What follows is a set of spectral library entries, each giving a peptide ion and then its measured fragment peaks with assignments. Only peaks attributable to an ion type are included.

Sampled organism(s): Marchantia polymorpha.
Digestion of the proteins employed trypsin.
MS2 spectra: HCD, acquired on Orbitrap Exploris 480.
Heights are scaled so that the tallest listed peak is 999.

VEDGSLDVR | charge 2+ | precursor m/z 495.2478
175.119:172 <y1>,
201.123:811 <a2>,
229.118:283 <b2>,
257.160:49 <y2-NH3>,
260.087:43 <int. DGS>,
274.187:965 <y2>,
372.186:34 <y3-NH3>,
389.213:105 <y3>,
488.199:32 <b5>,
502.297:91 <y4>,
589.329:83 <y5>,
646.350:492 <y6>,
743.368:49 <y7-H2O>,
761.377:999 <y7>,
872.408:122 <y8-H2O>,
890.419:445 <y8>
Posterior probability: 99%

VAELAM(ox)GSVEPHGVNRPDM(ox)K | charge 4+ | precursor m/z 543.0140
129.102:277 <y1-H2O>,
130.086:145 <y1-NH3>,
143.118:895 <a2>,
147.113:162 <y1>,
171.113:999 <b2>,
294.148:323 <y2>,
300.155:460 <b3>,
314.171:236 <int. AEL>,
503.264:138 <y9-CH4SO++>,
535.263:348 <y9++>,
551.789:240 <y10-CH4SO++>,
574.784:183 <y10-H2O++>,
583.789:842 <y10++>,
639.307:159 <y11-H2O++>,
697.845:605 <y12++>,
737.870:442 <y14-CH4SO++>,
760.867:137 <y14-H2O++>,
769.871:720 <y14++>,
776.371:129 <y6>,
811.388:209 <y15-CH4SO++>,
843.390:194 <y15++>,
846.907:178 <y16-CH4SO++>,
868.462:173 <y8-CH4SO>,
878.909:127 <y16++>,
932.460:323 <y8>,
1102.571:167 <y10-CH4SO>,
1166.570:253 <y10>
Posterior probability: 99%